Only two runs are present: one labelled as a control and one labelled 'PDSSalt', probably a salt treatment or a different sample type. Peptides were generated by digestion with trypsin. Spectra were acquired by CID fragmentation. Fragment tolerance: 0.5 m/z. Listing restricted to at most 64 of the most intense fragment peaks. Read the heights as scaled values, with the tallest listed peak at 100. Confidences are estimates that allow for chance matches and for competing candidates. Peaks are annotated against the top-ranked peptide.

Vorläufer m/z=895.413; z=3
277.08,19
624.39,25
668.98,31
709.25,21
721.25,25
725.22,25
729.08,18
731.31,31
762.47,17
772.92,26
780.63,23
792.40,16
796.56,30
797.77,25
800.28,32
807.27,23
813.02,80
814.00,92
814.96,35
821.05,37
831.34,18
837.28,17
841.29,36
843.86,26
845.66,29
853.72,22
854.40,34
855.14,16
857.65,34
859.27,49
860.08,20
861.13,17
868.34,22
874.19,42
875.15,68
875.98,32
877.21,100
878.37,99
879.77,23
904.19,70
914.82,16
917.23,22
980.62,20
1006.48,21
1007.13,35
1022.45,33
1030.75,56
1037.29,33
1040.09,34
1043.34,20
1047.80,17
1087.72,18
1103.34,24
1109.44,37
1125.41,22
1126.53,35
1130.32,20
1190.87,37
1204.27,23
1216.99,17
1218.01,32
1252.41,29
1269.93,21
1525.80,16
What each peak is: y6 = 624.39 | y7 +T = 725.22 | y14²⁺ = 731.31 | b8 = 875.15 | b14 = 1525.80 | b16²⁺ +GV = 841.29 | b17²⁺ +M[+15.9949] = 914.82 | b18²⁺ +M = 980.62 | b19²⁺ +T = 1030.75 | b21²⁺ +GV = 1109.44 | b22²⁺ +Y = 1190.87 | b24²⁺ +AS = 1269.93 | b23-H2O²⁺ = 1216.99 | b8 isotope = 875.98
Peptide call: VPDFVEGMVYSATEGVM[+15.9949]MTGVYASK
Confidence: very low
Other possibilities: VPDFVEGMVYSATEGVMM[+15.9949]TGVYASK, very low
The site of the modification is ambiguous.
Precursor neutral mass: 2683.217 Da